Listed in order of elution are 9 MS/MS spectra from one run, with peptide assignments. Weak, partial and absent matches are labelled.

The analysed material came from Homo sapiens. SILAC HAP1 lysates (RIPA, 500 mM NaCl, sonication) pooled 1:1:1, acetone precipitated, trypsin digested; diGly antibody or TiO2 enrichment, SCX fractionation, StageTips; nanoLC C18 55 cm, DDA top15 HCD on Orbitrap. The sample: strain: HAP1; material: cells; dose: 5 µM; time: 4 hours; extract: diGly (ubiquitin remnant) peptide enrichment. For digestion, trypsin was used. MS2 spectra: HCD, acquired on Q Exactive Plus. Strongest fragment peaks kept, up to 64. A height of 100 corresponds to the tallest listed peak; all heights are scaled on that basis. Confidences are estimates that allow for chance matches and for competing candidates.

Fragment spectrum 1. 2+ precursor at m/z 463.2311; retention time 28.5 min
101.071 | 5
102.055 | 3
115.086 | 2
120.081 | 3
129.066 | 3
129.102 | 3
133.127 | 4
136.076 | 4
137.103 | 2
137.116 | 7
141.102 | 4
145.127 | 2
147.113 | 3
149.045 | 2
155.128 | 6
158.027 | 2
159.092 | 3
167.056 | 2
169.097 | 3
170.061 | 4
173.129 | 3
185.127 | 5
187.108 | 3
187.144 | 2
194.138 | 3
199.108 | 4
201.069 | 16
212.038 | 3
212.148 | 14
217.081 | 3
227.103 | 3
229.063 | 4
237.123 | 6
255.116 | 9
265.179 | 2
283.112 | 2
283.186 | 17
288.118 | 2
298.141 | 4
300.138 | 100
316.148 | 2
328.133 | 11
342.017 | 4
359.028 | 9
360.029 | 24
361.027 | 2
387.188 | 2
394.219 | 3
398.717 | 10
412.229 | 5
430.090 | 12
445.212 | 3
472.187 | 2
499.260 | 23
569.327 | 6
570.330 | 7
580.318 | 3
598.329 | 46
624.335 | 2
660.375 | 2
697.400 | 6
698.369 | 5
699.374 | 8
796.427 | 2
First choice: C[+125.0477]VVSEAGK[+8.0142] (confidence 0.90)
Peaks accounted for: 101.07 (AG-CO internal) | 102.06 (imm. E) | 129.07 (AG internal) | 137.12 (y1-H2O) | 155.13 (y1) | 169.10 (VS-H2O internal) | 187.11 (VS internal) | 194.14 (y2-H2O) | 201.07 (a1) | 212.15 (y2) | 217.08 (SE internal) | 283.19 (y3) | 288.12 (SEA internal) | 298.14 (VSE-H2O internal) | 300.14 (a2) | 316.15 (VSE internal) | 328.13 (b2) | 387.19 (VSEA internal) | 394.22 (y4-H2O) | 412.23 (y4) | 499.26 (y5) | 580.32 (y6-H2O) | 598.33 (y6) | 697.40 (y7)

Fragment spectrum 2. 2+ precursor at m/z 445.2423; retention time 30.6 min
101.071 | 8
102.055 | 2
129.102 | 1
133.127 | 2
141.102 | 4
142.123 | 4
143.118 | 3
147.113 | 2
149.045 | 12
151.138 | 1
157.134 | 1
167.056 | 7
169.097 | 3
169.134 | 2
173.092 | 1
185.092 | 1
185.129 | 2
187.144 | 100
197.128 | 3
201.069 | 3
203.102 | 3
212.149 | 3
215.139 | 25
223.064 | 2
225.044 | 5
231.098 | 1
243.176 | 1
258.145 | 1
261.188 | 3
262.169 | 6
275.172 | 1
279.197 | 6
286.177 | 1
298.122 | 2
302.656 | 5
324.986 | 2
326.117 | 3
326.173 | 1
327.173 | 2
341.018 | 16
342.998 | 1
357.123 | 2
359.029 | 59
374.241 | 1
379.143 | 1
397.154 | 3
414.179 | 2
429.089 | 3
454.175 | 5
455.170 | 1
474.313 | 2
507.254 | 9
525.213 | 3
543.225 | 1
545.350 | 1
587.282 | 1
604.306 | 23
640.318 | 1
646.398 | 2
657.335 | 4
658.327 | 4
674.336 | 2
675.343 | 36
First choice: TIAPC[+125.0477]QK[+4.0251] (confidence 0.85); alternatively other (confidence 0.15)
Peaks accounted for: 101.07 (imm. Q) | 133.13 (y1-H2O) | 141.10 (AP-CO internal) | 151.14 (y1) | 157.13 (IA-CO internal) | 169.10 (AP internal) | 185.13 (IA internal) | 187.14 (a2) | 197.13 (b2-H2O) | 215.14 (b2) | 261.19 (y2-H2O) | 262.17 (y2-NH3) | 279.20 (y2) | 286.18 (b3) | 298.12 (PC[+125.0477]-CO internal) | 302.66 (y4^2+) | 326.12 (PC[+125.0477] internal) | 357.12 (C[+125.0477]Q internal) | 397.15 (APC[+125.0477] internal) | 454.18 (PC[+125.0477]Q internal) | 507.25 (y3) | 525.21 (APC[+125.0477]Q internal) | 587.28 (y4-NH3) | 604.31 (y4) | 675.34 (y5)

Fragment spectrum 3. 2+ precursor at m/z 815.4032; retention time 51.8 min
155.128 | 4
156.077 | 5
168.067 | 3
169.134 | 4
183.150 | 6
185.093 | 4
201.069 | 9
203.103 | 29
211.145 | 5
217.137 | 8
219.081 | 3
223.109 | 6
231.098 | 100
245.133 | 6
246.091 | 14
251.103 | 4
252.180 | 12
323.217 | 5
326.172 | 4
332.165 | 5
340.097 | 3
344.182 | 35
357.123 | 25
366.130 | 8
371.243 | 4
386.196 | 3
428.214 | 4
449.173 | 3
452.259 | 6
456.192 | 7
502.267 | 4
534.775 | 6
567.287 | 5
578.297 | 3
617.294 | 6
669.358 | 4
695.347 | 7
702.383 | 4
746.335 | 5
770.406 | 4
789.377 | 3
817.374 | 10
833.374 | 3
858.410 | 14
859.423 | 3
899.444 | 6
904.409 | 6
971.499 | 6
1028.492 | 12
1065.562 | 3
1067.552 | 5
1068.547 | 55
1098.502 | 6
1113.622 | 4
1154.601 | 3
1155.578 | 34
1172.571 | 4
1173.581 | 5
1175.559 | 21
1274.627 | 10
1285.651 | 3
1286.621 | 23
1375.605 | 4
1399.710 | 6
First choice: TEIMSPLYQDEAPK[+8.0142] (confidence 0.99)
Modified residues: a heavy SILAC label on K14
Theoretical neutral mass: 1628.7847 Da
Peaks accounted for: 155.13 (y1) | 183.15 (PL-CO internal) | 185.09 (SP internal) | 201.07 (MS-H2O internal) | 203.10 (a2) | 211.15 (PL internal) | 217.14 (IM-CO internal) | 219.08 (MS internal) | 231.10 (b2) | 245.13 (IM internal) | 252.18 (y2) | 323.22 (y3) | 326.17 (b3-H2O) | 332.17 (IMS internal) | 344.18 (b3) | 452.26 (y4) | 502.27 (PLYQ internal) | 534.78 (y9^2+) | 567.29 (y5) | 578.30 (y10^2+) | 617.29 (PLYQD internal) | 695.35 (y6) | 746.34 (PLYQDE internal) | 858.41 (y7) | 971.50 (y8) | 1068.55 (y9) | 1155.58 (y10) | 1286.62 (y11) | 1399.71 (y12)

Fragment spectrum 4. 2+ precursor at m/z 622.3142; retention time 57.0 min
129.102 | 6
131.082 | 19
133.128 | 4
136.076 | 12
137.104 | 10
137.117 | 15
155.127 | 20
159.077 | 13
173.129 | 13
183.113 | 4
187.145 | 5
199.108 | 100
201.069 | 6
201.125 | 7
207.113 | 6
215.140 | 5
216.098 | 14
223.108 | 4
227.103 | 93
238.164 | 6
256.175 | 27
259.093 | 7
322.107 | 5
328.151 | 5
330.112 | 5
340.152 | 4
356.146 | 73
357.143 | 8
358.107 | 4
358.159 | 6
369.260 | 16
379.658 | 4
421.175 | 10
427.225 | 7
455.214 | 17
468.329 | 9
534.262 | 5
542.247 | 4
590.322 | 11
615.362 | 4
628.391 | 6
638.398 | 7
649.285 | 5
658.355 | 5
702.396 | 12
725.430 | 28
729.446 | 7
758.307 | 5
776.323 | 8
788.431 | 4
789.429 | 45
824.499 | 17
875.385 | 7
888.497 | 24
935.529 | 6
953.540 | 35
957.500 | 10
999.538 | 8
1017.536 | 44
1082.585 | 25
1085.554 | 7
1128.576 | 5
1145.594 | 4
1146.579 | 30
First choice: SAGAC[+125.0477]TAAAFLK[+8.0142] (confidence 0.85); alternatively other (confidence 0.15)
Peaks accounted for: 131.08 (a2) | 137.12 (y1-H2O) | 155.13 (y1) | 159.08 (b2) | 216.10 (b3) | 628.39 (y6) | 729.45 (y7) | 758.31 (b8) | 957.50 (y8) | 1085.55 (y10)

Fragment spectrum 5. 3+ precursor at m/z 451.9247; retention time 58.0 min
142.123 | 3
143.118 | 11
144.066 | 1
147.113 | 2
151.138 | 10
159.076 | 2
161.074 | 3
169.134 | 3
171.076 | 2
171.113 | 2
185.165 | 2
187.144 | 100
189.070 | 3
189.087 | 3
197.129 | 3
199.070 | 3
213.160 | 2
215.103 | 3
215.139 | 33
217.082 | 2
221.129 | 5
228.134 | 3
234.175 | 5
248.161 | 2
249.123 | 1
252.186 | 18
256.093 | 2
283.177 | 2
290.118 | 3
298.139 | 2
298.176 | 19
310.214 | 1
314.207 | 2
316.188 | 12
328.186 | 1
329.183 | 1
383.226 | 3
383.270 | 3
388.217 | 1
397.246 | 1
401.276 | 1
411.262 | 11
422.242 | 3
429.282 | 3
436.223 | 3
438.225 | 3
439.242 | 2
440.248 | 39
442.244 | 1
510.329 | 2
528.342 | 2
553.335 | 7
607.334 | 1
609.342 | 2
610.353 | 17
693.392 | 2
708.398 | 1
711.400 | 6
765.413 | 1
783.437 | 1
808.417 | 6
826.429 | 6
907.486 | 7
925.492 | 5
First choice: TLTIVDTGIGMTK[+4.0251] (confidence 0.50); alternatively TLTLVDTGIGMTK[+4.0251] (confidence 0.50)
I/L variants: identical fragment masses.
Peaks accounted for (top candidate): 143.12 (GI-CO internal) | 151.14 (y1) | 159.08 (TG internal) | 161.07 (GM-CO internal) | 171.11 (GI internal) | 185.17 (IV-CO internal) | 187.14 (a2) | 189.07 (GM internal) | 189.09 (DT-CO internal) | 197.13 (b2-H2O) | 199.07 (DT-H2O internal) | 213.16 (IV internal) | 215.10 (VD internal) | 215.14 (b2) | 217.08 (DT internal) | 228.13 (GIG internal) | 234.18 (y2-H2O) | 252.19 (y2) | 290.12 (GMT internal) | 298.18 (b3-H2O) | 314.21 (TIV internal) | 316.19 (b3) | 328.19 (IVD internal) | 329.18 (TGIG internal) | 383.23 (y3) | 411.26 (b4-H2O) | 422.24 (y4-H2O) | 440.25 (y4) | 510.33 (b5-H2O) | 528.34 (b5) | 553.34 (y5) | 610.35 (y6) | 693.39 (y7-H2O) | 711.40 (y7) | 808.42 (y8-H2O) | 826.43 (y8) | 907.49 (y9-H2O) | 925.49 (y9)

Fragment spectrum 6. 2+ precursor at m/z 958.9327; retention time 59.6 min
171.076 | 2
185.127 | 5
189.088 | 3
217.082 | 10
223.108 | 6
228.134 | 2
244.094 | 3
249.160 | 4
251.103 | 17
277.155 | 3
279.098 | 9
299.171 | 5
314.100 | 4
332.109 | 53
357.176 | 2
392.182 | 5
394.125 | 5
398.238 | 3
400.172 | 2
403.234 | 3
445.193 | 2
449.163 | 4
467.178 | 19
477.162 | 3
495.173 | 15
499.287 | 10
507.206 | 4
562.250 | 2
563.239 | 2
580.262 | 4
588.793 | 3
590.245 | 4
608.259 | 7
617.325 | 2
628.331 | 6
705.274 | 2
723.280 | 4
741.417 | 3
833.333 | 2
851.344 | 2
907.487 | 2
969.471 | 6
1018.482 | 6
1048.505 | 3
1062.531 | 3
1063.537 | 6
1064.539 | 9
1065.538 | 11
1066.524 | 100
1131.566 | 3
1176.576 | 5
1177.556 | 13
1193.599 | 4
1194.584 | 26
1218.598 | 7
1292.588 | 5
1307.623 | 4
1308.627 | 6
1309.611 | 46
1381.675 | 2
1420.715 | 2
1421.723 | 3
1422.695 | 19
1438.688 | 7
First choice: TDDYLDQPC[+125.0477]LETVNR[+10.0083] (confidence 0.90)
Peaks accounted for: 185.13 (y1) | 189.09 (a2) | 217.08 (b2) | 244.09 (DQ internal) | 249.16 (YL-CO internal) | 251.10 (DY-CO internal) | 277.16 (YL internal) | 279.10 (DY internal) | 299.17 (y2) | 314.10 (b3-H2O) | 332.11 (b3) | 357.18 (LDQ internal) | 392.18 (DYL internal) | 394.13 (DDY internal) | 398.24 (y3) | 467.18 (a4) | 477.16 (b4-H2O) | 495.17 (b4) | 499.29 (y4) | 507.21 (DDYL internal) | 580.26 (a5) | 588.79 (y9-H2O^2+) | 590.25 (b5-H2O) | 608.26 (b5) | 628.33 (y5) | 705.27 (b6-H2O) | 723.28 (b6) | 741.42 (y6) | 833.33 (b7-H2O) | 851.34 (b7) | 969.47 (y7) | 1048.51 (y8-H2O) | 1066.52 (y8) | 1176.58 (y9-H2O) | 1177.56 (y9-NH3) | 1194.58 (y9) | 1292.59 (y10-NH3) | 1309.61 (y10) | 1422.70 (y11)

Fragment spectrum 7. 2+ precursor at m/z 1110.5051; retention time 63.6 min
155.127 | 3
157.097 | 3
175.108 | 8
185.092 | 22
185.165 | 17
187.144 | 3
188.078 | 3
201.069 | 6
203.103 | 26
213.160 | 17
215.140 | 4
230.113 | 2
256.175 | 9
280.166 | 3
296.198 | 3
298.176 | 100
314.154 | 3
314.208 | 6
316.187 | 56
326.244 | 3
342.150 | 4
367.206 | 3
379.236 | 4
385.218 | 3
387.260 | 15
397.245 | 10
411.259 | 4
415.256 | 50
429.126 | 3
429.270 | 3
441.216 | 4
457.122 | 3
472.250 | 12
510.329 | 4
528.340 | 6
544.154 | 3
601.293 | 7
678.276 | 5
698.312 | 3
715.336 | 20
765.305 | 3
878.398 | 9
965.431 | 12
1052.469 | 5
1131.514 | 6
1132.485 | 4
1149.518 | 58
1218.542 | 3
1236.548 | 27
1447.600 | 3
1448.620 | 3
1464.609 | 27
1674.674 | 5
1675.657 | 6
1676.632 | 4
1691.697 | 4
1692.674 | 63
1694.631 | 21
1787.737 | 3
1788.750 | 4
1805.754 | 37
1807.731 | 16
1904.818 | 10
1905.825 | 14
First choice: TTIVIC[+125.0477]C[+125.0477]SPSSYNESETK[+8.0142] (confidence 0.90)
Peaks accounted for: 155.13 (y1) | 175.11 (a2) | 185.09 (b2-H2O) | 185.17 (IV-CO internal) | 187.14 (TI-CO internal) | 203.10 (b2) | 213.16 (IV internal) | 215.14 (TI internal) | 256.18 (y2) | 296.20 (TIV-H2O internal) | 298.18 (b3-H2O) | 314.15 (IC[+125.0477]-CO internal) | 314.21 (TIV internal) | 316.19 (b3) | 326.24 (IVI internal) | 342.15 (IC[+125.0477] internal) | 367.21 (y3-H2O) | 385.22 (y3) | 387.26 (a4) | 397.25 (b4-H2O) | 415.26 (b4) | 429.13 (C[+125.0477]C[+125.0477]-CO internal) | 441.22 (VIC[+125.0477] internal) | 457.12 (C[+125.0477]C[+125.0477] internal) | 472.25 (y4) | 510.33 (b5-H2O) | 528.34 (b5) | 544.15 (C[+125.0477]C[+125.0477]S internal) | 601.29 (y5) | 678.28 (PSSYNE internal) | 698.31 (y6-NH3) | 715.34 (y6) | 878.40 (y7) | 965.43 (y8) | 1052.47 (y9) | 1131.51 (y10-H2O) | 1132.49 (y10-NH3) | 1149.52 (y10) | 1218.54 (y11-H2O) | 1236.55 (y11) | 1464.61 (y12) | 1692.67 (y13) | 1787.74 (y14-H2O) | 1788.75 (y14-H2O M+1) | 1805.75 (y14) | 1904.82 (y15) | 1905.83 (y15 M+1)

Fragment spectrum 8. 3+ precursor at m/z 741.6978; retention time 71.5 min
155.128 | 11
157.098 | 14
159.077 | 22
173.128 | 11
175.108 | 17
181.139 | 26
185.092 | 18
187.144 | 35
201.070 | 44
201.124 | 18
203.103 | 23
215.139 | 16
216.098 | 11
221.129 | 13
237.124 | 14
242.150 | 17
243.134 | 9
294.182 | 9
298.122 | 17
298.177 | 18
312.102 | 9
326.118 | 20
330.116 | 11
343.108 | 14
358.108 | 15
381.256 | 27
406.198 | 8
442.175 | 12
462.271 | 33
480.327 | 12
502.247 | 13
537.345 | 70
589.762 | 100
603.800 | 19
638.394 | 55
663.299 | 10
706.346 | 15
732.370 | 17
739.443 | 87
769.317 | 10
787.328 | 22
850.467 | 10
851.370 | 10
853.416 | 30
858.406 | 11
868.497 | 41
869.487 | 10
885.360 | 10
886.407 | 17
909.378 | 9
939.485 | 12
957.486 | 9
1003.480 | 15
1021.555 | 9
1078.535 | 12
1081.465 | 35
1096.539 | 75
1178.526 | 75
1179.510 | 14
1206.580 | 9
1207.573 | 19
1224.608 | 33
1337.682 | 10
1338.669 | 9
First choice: TTLENC[+125.0477]VLQC[+125.0477]ETTGVTVR[+6.0201] (confidence 0.90)
Peaks accounted for: 157.10 (GV internal) | 159.08 (TG internal) | 173.13 (VT-CO internal) | 175.11 (a2) | 181.14 (y1) | 185.09 (b2-H2O) | 187.14 (TL-CO internal) | 201.12 (VT internal) | 203.10 (b2) | 215.14 (TL internal) | 242.15 (LQ internal) | 243.13 (LE internal) | 298.18 (b3-H2O) | 343.11 (NC[+125.0477] internal) | 358.11 (C[+125.0477]E internal) | 381.26 (y3) | 442.18 (NC[+125.0477]V internal) | 480.33 (y4) | 537.35 (y5) | 603.80 (y10-H2O^2+) | 638.39 (y6) | 739.44 (y7) | 769.32 (b6-H2O) | 787.33 (b6) | 850.47 (y8-H2O) | 858.41 (a7) | 886.41 (b7) | 1078.54 (y9-H2O) | 1096.54 (y9) | 1206.58 (y10-H2O) | 1207.57 (y10-NH3) | 1224.61 (y10) | 1337.68 (y11)

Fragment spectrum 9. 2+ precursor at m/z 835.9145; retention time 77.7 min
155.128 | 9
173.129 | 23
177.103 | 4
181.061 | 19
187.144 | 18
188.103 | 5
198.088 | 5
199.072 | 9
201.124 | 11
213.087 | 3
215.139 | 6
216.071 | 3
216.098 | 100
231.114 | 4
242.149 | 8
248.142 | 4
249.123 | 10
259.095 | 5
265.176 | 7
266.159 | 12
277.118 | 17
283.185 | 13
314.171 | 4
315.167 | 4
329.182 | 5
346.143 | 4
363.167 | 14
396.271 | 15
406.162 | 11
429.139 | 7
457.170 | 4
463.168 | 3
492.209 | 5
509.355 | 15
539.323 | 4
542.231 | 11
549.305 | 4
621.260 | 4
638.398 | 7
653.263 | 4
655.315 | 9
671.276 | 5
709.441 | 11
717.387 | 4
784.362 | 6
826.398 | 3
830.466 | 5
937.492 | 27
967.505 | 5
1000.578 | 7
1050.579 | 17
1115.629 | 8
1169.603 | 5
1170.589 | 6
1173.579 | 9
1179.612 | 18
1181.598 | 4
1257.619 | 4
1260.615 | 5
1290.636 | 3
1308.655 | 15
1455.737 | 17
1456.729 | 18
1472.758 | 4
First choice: SQFEELC[+125.0477]AELLQK[+8.0142] (confidence 0.90)
Peaks accounted for: 155.13 (y1) | 188.10 (a2) | 198.09 (b2-H2O) | 199.07 (b2-NH3) | 216.10 (b2) | 242.15 (LQ internal) | 249.12 (FE-CO internal) | 259.10 (EE internal) | 265.18 (y2-H2O) | 266.16 (y2-NH3) | 277.12 (FE internal) | 283.19 (y2) | 314.17 (AEL internal) | 346.14 (b3-NH3) | 363.17 (b3) | 396.27 (y3) | 406.16 (FEE internal) | 492.21 (b4) | 509.36 (y4) | 542.23 (ELC[+125.0477]A internal) | 621.26 (b5) | 638.40 (y5) | 709.44 (y6) | 937.49 (y7) | 1050.58 (y8) | 1179.61 (y9) | 1290.64 (y10-H2O) | 1308.66 (y10) | 1455.74 (y11) | 1456.73 (y11 M+1)